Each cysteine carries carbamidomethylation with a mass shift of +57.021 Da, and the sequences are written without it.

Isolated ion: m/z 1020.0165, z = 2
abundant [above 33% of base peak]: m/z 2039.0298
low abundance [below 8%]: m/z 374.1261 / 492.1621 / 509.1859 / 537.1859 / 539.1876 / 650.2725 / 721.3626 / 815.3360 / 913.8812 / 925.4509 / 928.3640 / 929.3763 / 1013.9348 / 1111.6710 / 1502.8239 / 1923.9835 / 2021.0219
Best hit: DSNGYIYDPEGIKLDIVK
P(correct): 0.90
Also possible: none found
Mods: none; Precursor mass error: -3.6 ppm; Bonds covered: 5 of 17; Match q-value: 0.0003; Neutral mass: 2038.018 Da
Interpreted peaks: 1111.6710 y10, 1502.8239 y13 +IYD, 1923.9835 y17, 374.1261 b4, 537.1859 b5 +Y, 650.2725 b6 +I, 928.3640 b8 +YD

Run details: The enzyme used for digestion was trypsin.